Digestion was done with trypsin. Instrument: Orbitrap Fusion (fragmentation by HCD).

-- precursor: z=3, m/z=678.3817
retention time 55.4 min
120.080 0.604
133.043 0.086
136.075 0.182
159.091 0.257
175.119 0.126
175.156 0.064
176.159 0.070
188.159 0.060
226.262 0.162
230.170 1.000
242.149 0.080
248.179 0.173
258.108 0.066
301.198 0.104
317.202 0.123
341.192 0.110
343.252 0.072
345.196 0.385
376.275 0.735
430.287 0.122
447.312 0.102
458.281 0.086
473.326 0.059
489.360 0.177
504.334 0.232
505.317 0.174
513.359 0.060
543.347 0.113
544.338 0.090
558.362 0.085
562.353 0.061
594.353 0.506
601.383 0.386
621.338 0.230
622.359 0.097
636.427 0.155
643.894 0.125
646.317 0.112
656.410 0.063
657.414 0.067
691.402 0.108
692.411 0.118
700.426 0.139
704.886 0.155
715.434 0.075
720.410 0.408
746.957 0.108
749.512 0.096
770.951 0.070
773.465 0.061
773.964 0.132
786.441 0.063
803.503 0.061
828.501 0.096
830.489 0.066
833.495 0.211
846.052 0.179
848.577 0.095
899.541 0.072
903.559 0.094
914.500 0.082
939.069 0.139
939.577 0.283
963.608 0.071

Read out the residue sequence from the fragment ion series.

Taking the precursor at m/z 678.3817 with its charge of 3+, we get a neutral mass of 2032.123 Da.

y fragments, read from the C-terminus, starting with one water and one proton (19.018):
y1 376.275: +357.257 = K(+229.16)
y2 447.312: +71.037 = A
y3 504.334: +57.022 = G
y4 601.383: +97.049 = P
y5 715.434: +114.051 = N
End of the y ladder to MH+: 1317.70 = a gap that this step does not resolve

Stepping through the b ions from the N-terminus, beginning from a proton (1.007):
b1 345.196: +344.189 = possibly D, after taking off the terminal +229.16
b2 458.281: +113.085 = L/I
b3 621.338: +163.057 = Y
b4 720.410: +99.072 = V
b5 833.495: +113.085 = L/I

b 833.495 plus y 715.434 differs from the neutral mass plus two protons by 485.21 = a gap that this step does not resolve

Reading, N- to C-terminus: [344.189]LYVL[485.21]NPGAK[TMT6plex] (unresolved stretches are given as masses). I and L are not distinguished.

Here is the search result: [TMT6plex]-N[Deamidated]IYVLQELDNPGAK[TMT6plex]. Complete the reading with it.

344.189 Da is [TMT6plex]-N[Deamidated], whose residues add up to 344.190.
485.21 Da is QELD, whose residues add up to 485.212.
The whole peptide comes to 2032.125 Da, against 2032.123 measured.

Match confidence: 0.99
What each peak is:
- 376.275: y1 +K[TMT6plex]
- 447.312: y2 +A
- 504.334: y3 +G
- 601.383: y4 +P
- 301.198: y4^2
- 715.434: y5 +N
- 345.196: b1 +[TMT6plex]-N[Deamidated]
- 458.281: b2 +I
- 621.338: b3 +Y
- 720.410: b4 +V
- 833.495: b5 +L
- 317.202: a1
- 430.287: a2
- 136.075: imm(Y)
- 230.170: whole tag